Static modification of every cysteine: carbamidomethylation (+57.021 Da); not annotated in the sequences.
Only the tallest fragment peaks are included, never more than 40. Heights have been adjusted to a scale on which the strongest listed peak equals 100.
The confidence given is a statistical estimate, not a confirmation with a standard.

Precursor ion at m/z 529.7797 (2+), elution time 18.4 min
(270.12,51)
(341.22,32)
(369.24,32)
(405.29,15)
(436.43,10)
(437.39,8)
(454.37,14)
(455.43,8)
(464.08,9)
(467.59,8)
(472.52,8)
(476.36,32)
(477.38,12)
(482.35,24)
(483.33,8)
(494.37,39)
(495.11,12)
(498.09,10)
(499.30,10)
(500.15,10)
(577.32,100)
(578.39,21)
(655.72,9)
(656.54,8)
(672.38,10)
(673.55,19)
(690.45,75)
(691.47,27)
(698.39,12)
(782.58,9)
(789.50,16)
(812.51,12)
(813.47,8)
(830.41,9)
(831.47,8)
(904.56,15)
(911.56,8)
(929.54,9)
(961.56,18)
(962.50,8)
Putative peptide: PGDVITASNGK - 80%; alternatively PGDVLTASNGK - 20%
Leucine and isoleucine cannot be told apart here.
Precursor neutral mass: 1057.545 Da
Fragment ions (top candidate): 270.12 b3 | 341.22 a4 | 369.24 b4 | 405.29 y4 | 454.37 a5 | 472.52 y10-H2O++ | 476.36 y5 | 477.38 y5 isotope | 482.35 b5 | 483.33 b5 isotope | 577.32 y6 | 578.39 y6 isotope | 690.45 y7 | 691.47 y7 isotope | 789.50 y8 | 904.56 y9 | 961.56 y10 | 962.50 y10 isotope

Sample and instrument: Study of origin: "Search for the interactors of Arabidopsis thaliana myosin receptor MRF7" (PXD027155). The sample derives from Arabidopsis thaliana. Sample conditions: strain: Col-0; material: whole seedlings; genotype: overexpression of GFP-ΔMRF7 (lacking DUF593); treatment: GFP-Trap pull-down; time: 2 weeks; medium: half-strength MS agar; extract: GFP-Trap co-immunoprecipitate, in-gel trypsin digest. Cleavage enzyme: trypsin. Fragmentation by CID; spectra measured on LTQ Orbitrap Velos. Low-resolution MS/MS; allow 0.5 m/z on fragment masses.